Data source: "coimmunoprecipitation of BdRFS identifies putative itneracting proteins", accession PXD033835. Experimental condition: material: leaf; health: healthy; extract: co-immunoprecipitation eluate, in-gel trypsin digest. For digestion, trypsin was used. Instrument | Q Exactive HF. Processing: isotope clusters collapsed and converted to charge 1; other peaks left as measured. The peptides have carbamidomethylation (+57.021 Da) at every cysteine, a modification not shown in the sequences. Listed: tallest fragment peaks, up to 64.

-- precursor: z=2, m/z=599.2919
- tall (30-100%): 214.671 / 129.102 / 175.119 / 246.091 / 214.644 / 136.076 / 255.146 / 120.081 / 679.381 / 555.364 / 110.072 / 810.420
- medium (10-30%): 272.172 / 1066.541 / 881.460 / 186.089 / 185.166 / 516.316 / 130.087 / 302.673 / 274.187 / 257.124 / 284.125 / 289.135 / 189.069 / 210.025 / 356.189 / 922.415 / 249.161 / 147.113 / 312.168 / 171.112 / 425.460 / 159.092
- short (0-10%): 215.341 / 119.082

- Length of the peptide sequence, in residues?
  Number of residues: 11.

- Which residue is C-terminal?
  Arginine, written R.

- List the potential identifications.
  1. MGGAAMYELVR, secure, 99%

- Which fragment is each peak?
  136.076	immonium Y
175.119	y1+
186.089	int. GGA
189.069	b2+
246.091	b3+
257.124	int. GGAA
274.187	y2+
516.316	y4+
679.381	y5+
810.420	y6+
881.460	y7+
1066.541	y10+

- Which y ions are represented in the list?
  y1, y2, y4, y5, y6, y7 and y10.

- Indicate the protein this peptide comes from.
  V-type proton ATPase catalytic subunit A (LOC100842214, I1GVU2), residues 35 to 45.

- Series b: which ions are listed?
  b2 and b3.

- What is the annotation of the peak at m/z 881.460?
  Identity of m/z 881.460: y7+ - the last 7 residues (AMYELVR), charge 1+.